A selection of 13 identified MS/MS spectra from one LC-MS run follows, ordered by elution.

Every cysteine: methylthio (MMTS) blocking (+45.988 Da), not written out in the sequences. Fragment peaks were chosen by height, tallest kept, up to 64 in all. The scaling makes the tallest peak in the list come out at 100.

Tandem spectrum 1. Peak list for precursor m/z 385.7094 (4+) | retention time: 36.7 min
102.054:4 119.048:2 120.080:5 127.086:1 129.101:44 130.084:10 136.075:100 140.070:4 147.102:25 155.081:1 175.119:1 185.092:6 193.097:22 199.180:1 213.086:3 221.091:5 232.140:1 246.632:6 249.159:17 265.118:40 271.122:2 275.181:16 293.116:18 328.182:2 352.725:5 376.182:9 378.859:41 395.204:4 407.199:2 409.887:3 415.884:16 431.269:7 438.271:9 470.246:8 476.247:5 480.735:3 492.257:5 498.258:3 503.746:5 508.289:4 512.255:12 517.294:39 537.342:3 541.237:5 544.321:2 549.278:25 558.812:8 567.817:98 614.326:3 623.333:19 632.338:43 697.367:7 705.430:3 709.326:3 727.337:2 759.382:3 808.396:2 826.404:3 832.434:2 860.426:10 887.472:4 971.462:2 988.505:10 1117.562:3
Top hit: IYETGDRPAVYKK
Estimated confidence: 0.99
Chemical formula: C70H110N18O21
Calculated mass: 1538.8093 Da
Share of listed intensity explained: 53%
Bonds covered: 8 of 12
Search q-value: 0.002
Explained peaks: 438.271 y3, 537.342 y4, 705.430 y6, 431.269 y7(2+), 517.294 y9(2+), 567.817 y10(2+), 632.338 y11(2+), 476.247 y12(3+), 129.101 y1-H2O, 130.084 y1-NH3, 508.289 y9-H2O(2+), 558.812 y10-H2O(2+), 623.333 y11-H2O(2+), 249.159 a2, 102.054 imm(E), 136.075 imm(Y)

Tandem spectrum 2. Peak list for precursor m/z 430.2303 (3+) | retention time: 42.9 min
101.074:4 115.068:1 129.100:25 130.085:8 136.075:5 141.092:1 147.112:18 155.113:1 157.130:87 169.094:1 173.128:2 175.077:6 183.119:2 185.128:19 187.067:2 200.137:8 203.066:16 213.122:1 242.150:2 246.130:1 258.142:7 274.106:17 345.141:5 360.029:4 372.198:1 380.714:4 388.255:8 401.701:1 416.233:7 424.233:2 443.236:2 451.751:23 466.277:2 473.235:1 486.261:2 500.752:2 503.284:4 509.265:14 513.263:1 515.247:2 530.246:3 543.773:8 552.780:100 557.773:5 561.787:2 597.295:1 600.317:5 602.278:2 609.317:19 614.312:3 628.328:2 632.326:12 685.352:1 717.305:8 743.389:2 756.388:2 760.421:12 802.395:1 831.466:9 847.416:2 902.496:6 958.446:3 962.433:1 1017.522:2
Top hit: ALSDAAKEDLQK
Estimated confidence: 0.99
Chemical formula: C54H93N15O21
Calculated mass: 1287.6670 Da
Share of listed intensity explained: 62%
Bonds covered: 10 of 11
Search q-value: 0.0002
Explained peaks: 147.112 y1, 388.255 y3, 503.284 y4, 632.326 y5, 760.421 y6, 380.714 y6(2+), 416.233 y7(2+), 902.496 y8, 451.751 y8(2+), 1017.522 y9, 509.265 y9(2+), 552.780 y10(2+), 609.317 y11(2+), 185.128 b2, 130.085 y1-NH3, 258.142 y2-NH3, 486.261 y4-NH3, 614.312 y5-H2O, 743.389 y6-NH3, 372.198 y6-NH3(2+), 443.236 y8-NH3(2+), 500.752 y9-NH3(2+), 543.773 y10-H2O(2+), 600.317 y11-H2O(2+), 203.066 internal SD, 242.150 internal LQ, 274.106 internal SDA, 345.141 internal SDAA

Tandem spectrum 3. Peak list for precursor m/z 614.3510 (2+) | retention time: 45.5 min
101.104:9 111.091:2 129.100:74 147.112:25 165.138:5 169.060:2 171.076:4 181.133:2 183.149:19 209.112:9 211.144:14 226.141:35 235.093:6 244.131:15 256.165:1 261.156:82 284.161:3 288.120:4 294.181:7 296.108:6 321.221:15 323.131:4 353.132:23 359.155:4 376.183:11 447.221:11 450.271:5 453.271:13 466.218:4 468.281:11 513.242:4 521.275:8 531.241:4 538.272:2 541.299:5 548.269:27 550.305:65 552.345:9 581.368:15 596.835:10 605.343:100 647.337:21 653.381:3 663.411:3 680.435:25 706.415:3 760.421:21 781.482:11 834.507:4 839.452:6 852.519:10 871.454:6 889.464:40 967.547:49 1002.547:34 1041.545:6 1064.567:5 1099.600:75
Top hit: KPIELVTADNK
Estimated confidence: 0.99
Chemical formula: C54H94N14O18
Calculated mass: 1226.6871 Da
Share of listed intensity explained: 74%
Bonds covered: 10 of 10
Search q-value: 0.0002
Explained peaks: 147.112 y1, 261.156 y2, 376.183 y3, 447.221 y4, 548.269 y5, 647.337 y6, 760.421 y7, 889.464 y8, 1002.547 y9, 1099.600 y10, 550.305 y10(2+), 468.281 b4, 581.368 b5, 680.435 b6, 781.482 b7, 852.519 b8, 967.547 b9, 541.299 b10(2+), 244.131 y2-NH3, 359.155 y3-NH3, 531.241 y5-NH3, 871.454 y8-H2O, 450.271 b4-H2O, 663.411 b6-NH3, 834.507 b8-H2O, 1064.567 b10-NH3, 605.343 parent-H2O(2+), 183.149 internal PI-CO, 211.144 internal PI, 288.120 internal TAD, 453.271 internal PIEL

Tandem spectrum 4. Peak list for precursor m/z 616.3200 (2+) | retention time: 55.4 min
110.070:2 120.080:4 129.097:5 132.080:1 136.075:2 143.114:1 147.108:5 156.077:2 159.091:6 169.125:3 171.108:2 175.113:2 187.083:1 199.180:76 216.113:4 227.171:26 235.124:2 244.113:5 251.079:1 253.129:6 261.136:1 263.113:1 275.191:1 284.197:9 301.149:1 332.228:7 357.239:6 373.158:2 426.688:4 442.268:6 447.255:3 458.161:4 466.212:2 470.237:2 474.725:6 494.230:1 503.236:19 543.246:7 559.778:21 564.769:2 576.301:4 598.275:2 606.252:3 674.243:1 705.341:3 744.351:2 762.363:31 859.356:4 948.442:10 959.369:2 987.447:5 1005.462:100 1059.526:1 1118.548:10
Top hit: IIGWGEEDGKK
Estimated confidence: 0.99
Chemical formula: C55H86N14O18
Calculated mass: 1230.6245 Da
Share of listed intensity explained: 72%
Bonds covered: 8 of 10
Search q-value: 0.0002
Explained peaks: 332.228 y3, 447.255 y4, 576.301 y5, 705.341 y6, 762.363 y7, 948.442 y8, 474.725 y8(2+), 1005.462 y9, 503.236 y9(2+), 1118.548 y10, 559.778 y10(2+), 284.197 b3, 744.351 y7-H2O, 466.212 y8-NH3(2+), 987.447 y9-H2O, 494.230 y9-H2O(2+), 199.180 a2, 301.149 internal DGK, 159.091 imm(W)

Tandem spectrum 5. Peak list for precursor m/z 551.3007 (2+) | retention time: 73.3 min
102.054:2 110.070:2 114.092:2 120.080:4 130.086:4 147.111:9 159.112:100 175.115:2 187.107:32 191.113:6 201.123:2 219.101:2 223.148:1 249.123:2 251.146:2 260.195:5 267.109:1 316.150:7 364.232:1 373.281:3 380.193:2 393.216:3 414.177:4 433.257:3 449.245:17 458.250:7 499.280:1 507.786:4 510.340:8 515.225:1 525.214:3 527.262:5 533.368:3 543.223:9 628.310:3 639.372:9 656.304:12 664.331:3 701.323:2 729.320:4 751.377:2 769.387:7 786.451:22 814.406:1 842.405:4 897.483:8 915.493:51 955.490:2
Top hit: SVEFEHIIK
Estimated confidence: 0.99
Chemical formula: C51H80N12O15
Calculated mass: 1100.5866 Da
Share of listed intensity explained: 82%
Bonds covered: 7 of 8
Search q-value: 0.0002
Explained peaks: 147.111 y1, 260.195 y2, 373.281 y3, 510.340 y4, 786.451 y6, 915.493 y7, 458.250 y7(2+), 507.786 y8(2+), 187.107 b2, 316.150 b3, 729.320 b6, 842.405 b7, 955.490 b8, 130.086 y1-NH3, 897.483 y7-H2O, 449.245 y7-H2O(2+), 159.112 a2, 701.323 a6, 814.406 a7, 267.109 internal EH, 364.232 internal HII, 380.193 internal EHI, 414.177 internal FEH, 527.262 internal FEHI, 543.223 internal EFEH, 102.054 imm(E), 110.070 imm(H), 120.080 imm(F)

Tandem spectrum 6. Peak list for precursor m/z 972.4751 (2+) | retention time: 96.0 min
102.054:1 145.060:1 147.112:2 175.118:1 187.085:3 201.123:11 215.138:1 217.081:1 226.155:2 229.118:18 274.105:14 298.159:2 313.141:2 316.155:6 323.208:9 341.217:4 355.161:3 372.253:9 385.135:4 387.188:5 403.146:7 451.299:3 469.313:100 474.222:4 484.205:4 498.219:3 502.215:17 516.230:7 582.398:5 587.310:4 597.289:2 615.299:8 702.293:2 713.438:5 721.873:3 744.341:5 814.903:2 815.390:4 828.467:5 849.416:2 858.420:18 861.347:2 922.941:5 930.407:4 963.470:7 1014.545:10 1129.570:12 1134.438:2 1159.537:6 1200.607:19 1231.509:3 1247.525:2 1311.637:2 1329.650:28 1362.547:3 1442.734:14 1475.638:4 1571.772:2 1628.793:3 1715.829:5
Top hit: VESGEIEADWDMLPPKK
Estimated confidence: 0.99
Chemical formula: C86H134N20O29S
Calculated mass: 1942.9346 Da
Share of listed intensity explained: 85%
Bonds covered: 14 of 16
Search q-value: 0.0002
Explained peaks: 147.112 y1, 469.313 y4, 582.398 y5, 713.438 y6, 828.467 y7, 1014.545 y8, 1129.570 y9, 1200.607 y10, 1329.650 y11, 1442.734 y12, 721.873 y12(2+), 1571.772 y13, 1628.793 y14, 814.903 y14(2+), 1715.829 y15, 858.420 y15(2+), 922.941 y16(2+), 229.118 b2, 502.215 b5, 615.299 b6, 744.341 b7, 930.407 b9, 1231.509 b11, 1362.547 b12, 1475.638 b13, 1311.637 y11-H2O, 849.416 y15-H2O(2+), 355.161 b4-H2O, 484.205 b5-H2O, 597.289 b6-H2O, 201.123 a2, 474.222 a5, 963.470 parent-H2O(2+), 145.060 internal SG, 217.081 internal ES, 226.155 internal PK, 274.105 internal ESG, 323.208 internal PPK, 387.188 internal SGEI, 403.146 internal ESGE, 102.054 imm(E)

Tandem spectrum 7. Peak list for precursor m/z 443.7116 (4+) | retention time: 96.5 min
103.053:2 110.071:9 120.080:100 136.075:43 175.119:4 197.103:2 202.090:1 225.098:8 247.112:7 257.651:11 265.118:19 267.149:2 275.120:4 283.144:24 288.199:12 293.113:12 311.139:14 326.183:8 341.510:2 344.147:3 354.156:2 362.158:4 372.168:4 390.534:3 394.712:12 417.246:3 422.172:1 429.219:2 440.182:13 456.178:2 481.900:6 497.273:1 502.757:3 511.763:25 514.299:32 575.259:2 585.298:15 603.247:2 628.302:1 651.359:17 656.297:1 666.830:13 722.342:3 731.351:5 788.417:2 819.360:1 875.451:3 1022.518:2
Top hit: FYEYFFSHHPELR
Estimated confidence: 0.99
Chemical formula: C87H110N20O21
Calculated mass: 1770.8154 Da
Share of listed intensity explained: 92%
Bonds covered: 10 of 12
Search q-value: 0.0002
Explained peaks: 175.119 y1, 417.246 y3, 514.299 y4, 257.651 y4(2+), 651.359 y5, 326.183 y5(2+), 788.417 y6, 394.712 y6(2+), 875.451 y7, 1022.518 y8, 511.763 y8(2+), 341.510 y8(3+), 585.298 y9(2+), 390.534 y9(3+), 666.830 y10(2+), 731.351 y11(2+), 311.139 b2, 440.182 b3, 603.247 b4, 497.273 y4-NH3, 429.219 y7-H2O(2+), 502.757 y8-H2O(2+), 722.342 y11-H2O(2+), 422.172 b3-H2O, 283.144 a2, 197.103 internal SH-CO, 225.098 internal SH, 265.118 internal YE-CO, 293.113 internal YE, 344.147 internal SHH-H2O, 354.156 internal FSH-H2O, 362.158 internal SHH, 372.168 internal FSH, 456.178 internal YEY, 110.071 imm(H), 120.080 imm(F), 136.075 imm(Y)

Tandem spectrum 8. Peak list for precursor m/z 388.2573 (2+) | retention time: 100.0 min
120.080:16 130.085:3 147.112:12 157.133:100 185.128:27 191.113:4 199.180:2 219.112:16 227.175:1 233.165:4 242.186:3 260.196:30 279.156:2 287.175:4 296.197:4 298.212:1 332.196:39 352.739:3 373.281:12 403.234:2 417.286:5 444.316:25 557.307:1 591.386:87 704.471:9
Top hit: ALFAIIK
Estimated confidence: 0.98
Chemical formula: C39H66N8O8
Calculated mass: 774.5004 Da
Share of listed intensity explained: 95%
Bonds covered: 6 of 6
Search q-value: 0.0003
Explained peaks: 147.112 y1, 260.196 y2, 373.281 y3, 444.316 y4, 591.386 y5, 296.197 y5(2+), 704.471 y6, 352.739 y6(2+), 185.128 b2, 332.196 b3, 403.234 b4, 130.085 y1-NH3, 242.186 y2-H2O, 157.133 a2, 199.180 internal II-CO, 219.112 internal FA, 227.175 internal II, 298.212 internal AII, 120.080 imm(F)

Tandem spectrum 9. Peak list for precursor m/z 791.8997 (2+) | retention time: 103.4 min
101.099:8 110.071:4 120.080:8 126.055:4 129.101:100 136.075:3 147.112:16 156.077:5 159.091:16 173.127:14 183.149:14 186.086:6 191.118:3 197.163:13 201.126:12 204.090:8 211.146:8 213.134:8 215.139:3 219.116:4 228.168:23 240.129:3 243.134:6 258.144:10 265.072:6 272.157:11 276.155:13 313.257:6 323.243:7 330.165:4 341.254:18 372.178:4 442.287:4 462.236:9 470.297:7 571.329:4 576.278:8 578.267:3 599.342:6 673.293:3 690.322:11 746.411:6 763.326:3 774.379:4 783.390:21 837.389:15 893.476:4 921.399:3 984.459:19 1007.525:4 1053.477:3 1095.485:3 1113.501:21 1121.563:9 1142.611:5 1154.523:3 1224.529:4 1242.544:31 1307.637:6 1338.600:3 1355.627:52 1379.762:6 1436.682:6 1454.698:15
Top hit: KVIEEFFNNWEK
Estimated confidence: 0.99
Chemical formula: C75H107N17O21
Calculated mass: 1581.7827 Da
Share of listed intensity explained: 75%
Bonds covered: 11 of 11
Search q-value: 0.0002
Explained peaks: 147.112 y1, 276.155 y2, 462.236 y3, 576.278 y4, 690.322 y5, 837.389 y6, 984.459 y7, 1113.501 y8, 1242.544 y9, 1355.627 y10, 1454.698 y11, 228.168 b2, 341.254 b3, 470.297 b4, 599.342 b5, 746.411 b6, 893.476 b7, 1007.525 b8, 1121.563 b9, 1307.637 b10, 1436.682 b11, 129.101 y1-H2O, 258.144 y2-H2O, 673.293 y5-NH3, 1095.485 y8-H2O, 1224.529 y9-H2O, 1338.600 y10-NH3, 211.146 b2-NH3, 323.243 b3-H2O, 313.257 a3, 783.390 parent-NH3(2+), 215.139 internal IE-CO, 243.134 internal IE, 372.178 internal IEE, 120.080 imm(F), 159.091 imm(W)

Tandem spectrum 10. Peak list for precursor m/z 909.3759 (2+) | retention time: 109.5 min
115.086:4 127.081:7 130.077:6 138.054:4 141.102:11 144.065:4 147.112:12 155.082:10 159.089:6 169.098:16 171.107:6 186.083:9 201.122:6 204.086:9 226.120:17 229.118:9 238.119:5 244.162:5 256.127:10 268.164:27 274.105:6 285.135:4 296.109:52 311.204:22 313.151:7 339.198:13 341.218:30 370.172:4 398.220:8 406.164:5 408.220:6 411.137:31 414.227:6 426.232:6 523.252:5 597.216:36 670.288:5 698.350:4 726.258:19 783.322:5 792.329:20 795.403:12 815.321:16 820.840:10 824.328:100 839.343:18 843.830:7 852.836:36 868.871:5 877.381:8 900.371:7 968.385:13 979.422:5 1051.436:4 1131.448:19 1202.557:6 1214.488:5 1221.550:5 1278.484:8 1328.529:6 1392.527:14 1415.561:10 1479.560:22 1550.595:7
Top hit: LGPASNM[Oxidation]YELEWDCK
Estimated confidence: 0.90
Chemical formula: C78H116N18O26S3
Calculated mass: 1816.7470 Da
Share of listed intensity explained: 76%
Bonds covered: 14 of 14
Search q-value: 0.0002
Explained peaks: 147.112 y1, 296.109 y2, 411.137 y3, 597.216 y4, 726.258 y5, 839.343 y6, 968.385 y7, 1131.448 y8, 1278.484 y9, 1392.527 y10, 1479.560 y11, 1550.595 y12, 824.328 y13(2+), 852.836 y14(2+), 268.164 b3, 426.232 b5, 979.422 b9, 1221.550 b11, 1214.488 y9-CH4SO, 1328.529 y10-CH4SO, 1415.561 y11-CH4SO, 792.329 y13-CH4SO(2+), 815.321 y13-H2O(2+), 820.840 y14-CH4SO(2+), 843.830 y14-H2O(2+), 408.220 b5-H2O, 523.252 b6-NH3, 670.288 b7-NH3, 877.381 parent-CH4SO(2+), 900.371 parent-H2O(2+), 141.102 internal PA-CO, 155.082 internal GP, 169.098 internal PA, 226.120 internal GPA, 238.119 internal PAS-H2O, 256.127 internal PAS, 313.151 internal GPAS, 370.172 internal PASN, 159.089 imm(W)

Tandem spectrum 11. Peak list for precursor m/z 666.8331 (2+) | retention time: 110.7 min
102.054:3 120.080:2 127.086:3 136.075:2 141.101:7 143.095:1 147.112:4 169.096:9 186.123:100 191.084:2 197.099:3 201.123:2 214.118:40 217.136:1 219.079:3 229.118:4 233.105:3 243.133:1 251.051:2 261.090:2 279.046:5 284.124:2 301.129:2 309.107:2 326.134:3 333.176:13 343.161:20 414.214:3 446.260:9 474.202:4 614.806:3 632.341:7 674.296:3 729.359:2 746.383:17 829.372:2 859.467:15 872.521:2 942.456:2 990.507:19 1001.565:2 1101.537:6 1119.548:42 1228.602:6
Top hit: NVEMINWLGEK
Estimated confidence: 0.99
Chemical formula: C59H93N15O18S
Calculated mass: 1331.6544 Da
Share of listed intensity explained: 83%
Bonds covered: 8 of 10
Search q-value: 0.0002
Explained peaks: 147.112 y1, 333.176 y3, 446.260 y4, 632.341 y5, 746.383 y6, 859.467 y7, 990.507 y8, 1119.548 y9, 214.118 b2, 343.161 b3, 474.202 b4, 729.359 y6-NH3, 1101.537 y9-H2O, 326.134 b3-NH3, 186.123 a2, 201.123 internal VE-CO, 229.118 internal VE, 261.090 internal EM, 301.129 internal NW, 414.214 internal INW, 102.054 imm(E)

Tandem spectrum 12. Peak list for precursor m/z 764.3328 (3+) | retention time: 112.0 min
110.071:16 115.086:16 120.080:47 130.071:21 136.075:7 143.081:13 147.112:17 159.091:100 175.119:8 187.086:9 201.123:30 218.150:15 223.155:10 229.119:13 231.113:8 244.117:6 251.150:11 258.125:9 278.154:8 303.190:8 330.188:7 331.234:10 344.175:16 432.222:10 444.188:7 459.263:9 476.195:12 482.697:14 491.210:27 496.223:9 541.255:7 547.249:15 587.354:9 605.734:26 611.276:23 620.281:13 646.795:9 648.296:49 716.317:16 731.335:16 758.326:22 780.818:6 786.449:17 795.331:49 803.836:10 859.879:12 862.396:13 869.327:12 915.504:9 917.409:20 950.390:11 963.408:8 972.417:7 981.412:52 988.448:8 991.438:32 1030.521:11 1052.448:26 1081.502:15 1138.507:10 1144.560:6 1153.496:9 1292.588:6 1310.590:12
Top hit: DIDKNFEEFTAWM[Oxidation]TDEQR
Estimated confidence: 0.99
Chemical formula: C99H143N25O36S
Calculated mass: 2289.9848 Da
Share of listed intensity explained: 62%
Bonds covered: 11 of 17
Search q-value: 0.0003
Explained peaks: 175.119 y1, 432.222 y3, 547.249 y4, 648.296 y5, 795.331 y6, 981.412 y7, 491.210 y7(2+), 1052.448 y8, 1153.496 y9, 229.119 b2, 862.396 b7, 991.438 b8, 496.223 b8(2+), 1138.507 b9, 620.281 b10(2+), 1310.590 b11, 731.335 y6-CH4SO, 917.409 y7-CH4SO, 963.408 y7-H2O, 482.697 y7-NH3(2+), 988.448 y8-CH4SO, 611.276 b10-H2O(2+), 1292.588 b11-H2O, 646.795 b11-H2O(2+), 201.123 a2, 758.326 parent-H2O(3+), 258.125 internal AW, 120.080 imm(F), 159.091 imm(W)

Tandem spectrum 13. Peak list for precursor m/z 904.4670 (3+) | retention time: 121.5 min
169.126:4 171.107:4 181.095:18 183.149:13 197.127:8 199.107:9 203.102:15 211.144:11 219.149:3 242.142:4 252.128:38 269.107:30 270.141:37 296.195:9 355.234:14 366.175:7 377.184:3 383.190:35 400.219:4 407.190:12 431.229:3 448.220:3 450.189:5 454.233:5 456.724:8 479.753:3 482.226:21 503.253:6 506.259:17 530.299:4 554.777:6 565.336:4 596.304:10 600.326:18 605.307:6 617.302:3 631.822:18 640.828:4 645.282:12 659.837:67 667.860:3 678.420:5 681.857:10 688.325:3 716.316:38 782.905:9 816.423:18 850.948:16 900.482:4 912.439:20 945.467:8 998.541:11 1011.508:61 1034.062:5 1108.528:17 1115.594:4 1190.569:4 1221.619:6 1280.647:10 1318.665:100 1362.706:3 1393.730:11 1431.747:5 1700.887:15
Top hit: MHNVYAPVVPTAIPIYEPLRPGCK
Estimated confidence: 0.99
Chemical formula: C124H195N31O31S3
Calculated mass: 2710.3797 Da
Share of listed intensity explained: 69%
Bonds covered: 15 of 23
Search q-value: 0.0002
Explained peaks: 450.189 y4, 816.423 y7, 945.467 y8, 1108.528 y9, 1221.619 y10, 1318.665 y11, 659.837 y11(2+), 1431.747 y12, 1700.887 y15, 850.948 y15(2+), 900.482 y16(2+), 998.541 y18(2+), 1034.062 y19(2+), 1115.594 y20(2+), 269.107 b2, 645.282 b5, 716.316 b6, 407.190 b7(2+), 912.439 b8, 456.724 b8(2+), 1011.508 b9, 506.259 b9(2+), 605.307 b11(2+), 1280.647 b12, 640.828 b12(2+), 1393.730 b13, 596.304 b11-H2O(2+), 631.822 b12-H2O(2+), 688.325 a6, 183.149 internal IP-CO, 197.127 internal PV, 199.107 internal PT, 211.144 internal IP, 296.195 internal PVV, 377.184 internal NVY, 431.229 internal VYAP, 448.220 internal NVYA, 503.253 internal PIYE, 565.336 internal PVVPTA

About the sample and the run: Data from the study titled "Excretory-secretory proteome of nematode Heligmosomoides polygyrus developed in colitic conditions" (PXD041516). Sample: Heligmosomoides polygyrus bakeri. The study compares the excretory-secretory proteins of Heligmosomoides polygyrus bakeri fourth-stage larvae, males and females, that developed in mice with dextran sulphate sodium-induced colitis or in untreated control mice. Larvae were collected six days after infection, cultured by sex, and their secreted proteins identified by LC-MS/MS. Sample details: material: excretory-secretory products; time: L4 stage (6 days post infection). Protease for the digest: trypsin. Run on LTQ Orbitrap Elite.